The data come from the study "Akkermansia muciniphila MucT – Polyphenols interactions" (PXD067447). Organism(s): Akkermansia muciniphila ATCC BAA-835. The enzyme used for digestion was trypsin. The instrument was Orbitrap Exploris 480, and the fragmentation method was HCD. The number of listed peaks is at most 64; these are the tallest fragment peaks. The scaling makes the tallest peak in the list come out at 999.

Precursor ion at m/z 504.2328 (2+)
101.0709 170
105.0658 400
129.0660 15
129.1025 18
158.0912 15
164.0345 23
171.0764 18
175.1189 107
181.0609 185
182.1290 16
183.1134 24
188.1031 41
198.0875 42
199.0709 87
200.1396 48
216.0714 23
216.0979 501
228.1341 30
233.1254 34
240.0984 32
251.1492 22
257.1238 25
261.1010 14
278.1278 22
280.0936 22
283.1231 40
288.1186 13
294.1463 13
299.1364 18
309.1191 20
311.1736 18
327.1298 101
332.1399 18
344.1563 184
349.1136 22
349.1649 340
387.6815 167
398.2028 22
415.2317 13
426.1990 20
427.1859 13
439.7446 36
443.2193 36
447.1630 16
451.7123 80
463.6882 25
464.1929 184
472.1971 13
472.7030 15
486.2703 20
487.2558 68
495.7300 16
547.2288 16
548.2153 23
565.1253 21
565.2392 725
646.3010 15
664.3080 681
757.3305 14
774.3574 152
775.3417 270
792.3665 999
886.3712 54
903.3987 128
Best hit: SQQVTDACR [0.99]
Modifications: none | Calculated monoisotopic mass: 1006.4502 Da | Mass error: +0.8 ppm | Matched intensity: 80% | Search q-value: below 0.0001 | From protein: Fumarate hydratase class I (Amuc_2144, B2UPS4) | Residues: 466-474 | Protein's organism: Akkermansia muciniphila | Order taken from the database: S1-Q2
Annotated peaks: 175.1189 y1; 278.1278 y2; 349.1649 y3; 464.1929 y4; 565.2392 y5; 283.1231 y5^2; 664.3080 y6; 792.3665 y7; 216.0979 b2; 344.1563 b3; 158.0912 y1-17; 261.1010 y2-17; 332.1399 y3-17; 447.1630 y4-17; 547.2288 y5-18; 548.2153 y5-17; 646.3010 y6-18; 774.3574 y7-18; 775.3417 y7-17; 387.6815 y7-18^2; 903.3987 y8-17; 451.7123 y8-18^2; 198.0875 b2-18; 199.0709 b2-17; 327.1298 b3-17; 426.1990 b4-17; 188.1031 a2; 200.1396 int(QV-28); 228.1341 int(QV); 257.1238 int(QQ); 288.1186 int(TDA); 101.0709 imm(Q)